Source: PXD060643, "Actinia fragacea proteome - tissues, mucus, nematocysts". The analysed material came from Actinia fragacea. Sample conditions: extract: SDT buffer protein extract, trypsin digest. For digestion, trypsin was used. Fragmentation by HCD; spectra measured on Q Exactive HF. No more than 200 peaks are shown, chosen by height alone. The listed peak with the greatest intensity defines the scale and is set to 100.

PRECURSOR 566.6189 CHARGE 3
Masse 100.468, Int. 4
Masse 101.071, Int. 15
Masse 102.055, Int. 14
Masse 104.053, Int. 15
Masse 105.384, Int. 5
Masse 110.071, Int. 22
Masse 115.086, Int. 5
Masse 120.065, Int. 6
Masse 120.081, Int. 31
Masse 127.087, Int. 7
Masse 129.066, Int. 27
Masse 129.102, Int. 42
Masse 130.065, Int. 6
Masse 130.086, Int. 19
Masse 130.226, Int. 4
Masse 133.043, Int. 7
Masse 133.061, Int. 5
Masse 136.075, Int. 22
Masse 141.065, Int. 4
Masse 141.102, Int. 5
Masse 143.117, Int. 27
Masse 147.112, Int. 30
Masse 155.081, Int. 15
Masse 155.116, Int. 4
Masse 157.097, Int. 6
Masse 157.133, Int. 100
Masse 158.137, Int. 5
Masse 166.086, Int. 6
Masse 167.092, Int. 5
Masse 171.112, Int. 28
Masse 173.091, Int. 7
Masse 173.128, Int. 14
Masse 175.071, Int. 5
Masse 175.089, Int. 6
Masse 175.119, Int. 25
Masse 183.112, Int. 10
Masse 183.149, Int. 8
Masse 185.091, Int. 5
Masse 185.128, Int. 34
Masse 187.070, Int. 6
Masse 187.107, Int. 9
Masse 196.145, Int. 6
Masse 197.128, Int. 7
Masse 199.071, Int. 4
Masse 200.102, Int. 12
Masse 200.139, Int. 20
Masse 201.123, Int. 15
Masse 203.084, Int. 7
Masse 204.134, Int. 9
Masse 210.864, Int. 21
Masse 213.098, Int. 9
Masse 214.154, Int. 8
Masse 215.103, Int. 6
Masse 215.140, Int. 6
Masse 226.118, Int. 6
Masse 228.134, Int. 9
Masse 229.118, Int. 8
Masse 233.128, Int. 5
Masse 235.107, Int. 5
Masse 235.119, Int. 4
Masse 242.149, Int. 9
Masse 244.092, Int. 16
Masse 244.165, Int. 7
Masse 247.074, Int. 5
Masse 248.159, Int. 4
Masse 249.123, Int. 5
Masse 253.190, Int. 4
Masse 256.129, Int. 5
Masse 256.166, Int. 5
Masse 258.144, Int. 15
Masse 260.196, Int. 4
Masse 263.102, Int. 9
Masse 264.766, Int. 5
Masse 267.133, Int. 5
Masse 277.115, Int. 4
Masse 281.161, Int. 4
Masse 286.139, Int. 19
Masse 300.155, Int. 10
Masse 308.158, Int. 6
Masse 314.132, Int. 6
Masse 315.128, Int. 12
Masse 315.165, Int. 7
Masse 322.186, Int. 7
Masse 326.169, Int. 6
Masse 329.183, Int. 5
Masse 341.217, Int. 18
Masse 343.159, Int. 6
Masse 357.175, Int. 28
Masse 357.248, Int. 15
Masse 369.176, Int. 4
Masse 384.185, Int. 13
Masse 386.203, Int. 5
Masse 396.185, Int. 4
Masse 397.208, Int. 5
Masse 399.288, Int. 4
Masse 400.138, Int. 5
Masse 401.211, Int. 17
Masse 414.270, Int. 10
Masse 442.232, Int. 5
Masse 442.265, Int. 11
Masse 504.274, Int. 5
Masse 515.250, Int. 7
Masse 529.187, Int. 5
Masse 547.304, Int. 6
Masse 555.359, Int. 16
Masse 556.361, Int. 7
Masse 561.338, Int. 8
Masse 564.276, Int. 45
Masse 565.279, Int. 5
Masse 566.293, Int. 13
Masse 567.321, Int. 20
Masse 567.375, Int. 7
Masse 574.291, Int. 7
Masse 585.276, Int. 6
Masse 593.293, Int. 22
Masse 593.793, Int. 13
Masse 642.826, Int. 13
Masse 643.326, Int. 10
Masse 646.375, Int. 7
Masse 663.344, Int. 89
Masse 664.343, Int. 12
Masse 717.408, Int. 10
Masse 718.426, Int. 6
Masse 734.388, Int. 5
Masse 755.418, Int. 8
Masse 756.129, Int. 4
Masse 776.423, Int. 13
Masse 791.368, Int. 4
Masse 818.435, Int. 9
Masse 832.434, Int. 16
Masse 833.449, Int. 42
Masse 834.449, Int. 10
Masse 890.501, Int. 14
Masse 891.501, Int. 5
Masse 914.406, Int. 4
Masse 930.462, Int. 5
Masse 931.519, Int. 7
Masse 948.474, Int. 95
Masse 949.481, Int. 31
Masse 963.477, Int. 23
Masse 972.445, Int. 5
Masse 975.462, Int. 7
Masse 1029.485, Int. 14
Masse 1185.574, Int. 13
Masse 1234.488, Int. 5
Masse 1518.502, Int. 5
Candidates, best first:
  AGADVVGVNC(cam)H(cam)FGPIK (90%)
Mods: carbamidomethylation on C10 and carbamidomethylation on H11; Formula: C74H116N22O22S; Mass error: -0.4 ppm
Peak assignments: 129.102 y1-H2O | 120.081 immonium F | 147.112 y1 | 129.066 b2 | 110.071 immonium H | 593.293 y10++ | 130.086 y1-NH3 | 101.071 a2 | 357.248 y3 | 1029.485 y8 | 593.793 y10++ isotope | 642.826 y11++ | 1185.574 y10 | 315.128 b4 | 200.102 b3 | 414.270 y4 | 643.326 y11++ isotope | 755.418 y6 | 561.338 y5 | 133.043 immonium C(cam) | 515.250 y8++ | 396.185 b5-H2O | 260.196 y2